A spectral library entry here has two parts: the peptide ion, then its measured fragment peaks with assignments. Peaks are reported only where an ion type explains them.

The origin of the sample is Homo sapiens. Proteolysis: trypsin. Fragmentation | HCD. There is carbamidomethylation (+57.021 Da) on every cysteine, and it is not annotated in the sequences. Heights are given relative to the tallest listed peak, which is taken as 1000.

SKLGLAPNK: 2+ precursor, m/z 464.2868
```
129.10		1000 [y1-H2O]
130.09		81 [y1-NH3]
147.11		72 [y1]
171.11		37 [LG internal]
198.12		115 [b2-H2O]
212.10		88 [PN internal]
216.14		405 [b2]
261.16		40 [y2]
311.21		112 [b3-H2O]
329.22		151 [b3]
340.20		66 [y3-H2O]
341.18		83 [y3-NH3]
358.21		546 [y3]
429.25		182 [y4]
570.37		79 [b6]
599.36		522 [y6]
712.44		737 [y7]
```
ID confidence: 99%